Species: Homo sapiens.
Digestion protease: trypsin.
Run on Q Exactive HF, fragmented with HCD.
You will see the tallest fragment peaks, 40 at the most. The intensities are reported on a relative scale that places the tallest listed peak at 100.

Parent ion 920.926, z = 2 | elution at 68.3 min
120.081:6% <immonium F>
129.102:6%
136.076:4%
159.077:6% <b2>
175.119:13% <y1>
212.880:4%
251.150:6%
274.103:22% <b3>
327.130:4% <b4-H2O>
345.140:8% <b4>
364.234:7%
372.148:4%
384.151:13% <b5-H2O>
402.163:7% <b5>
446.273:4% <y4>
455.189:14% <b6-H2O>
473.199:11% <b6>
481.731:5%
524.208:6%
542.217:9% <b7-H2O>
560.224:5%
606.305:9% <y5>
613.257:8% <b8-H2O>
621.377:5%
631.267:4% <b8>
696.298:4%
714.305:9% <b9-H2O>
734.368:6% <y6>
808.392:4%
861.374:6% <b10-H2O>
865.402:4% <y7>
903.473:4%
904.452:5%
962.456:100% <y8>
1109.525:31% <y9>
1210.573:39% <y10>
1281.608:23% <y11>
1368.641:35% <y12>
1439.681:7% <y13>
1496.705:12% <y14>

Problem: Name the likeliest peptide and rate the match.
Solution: TGDAGASATFPMQC[Carbamidomethyl]SALR
Probability correct: 99%

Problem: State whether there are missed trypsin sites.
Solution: No missed cleavages.

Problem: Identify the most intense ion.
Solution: m/z 962.456 is identified as y8, representing the last 8 residues (PMQCSALR), charge 1+.

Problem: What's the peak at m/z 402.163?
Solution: The signal at m/z 402.163 is annotated b5: the first 5 residues (TGDAG), charge 1+.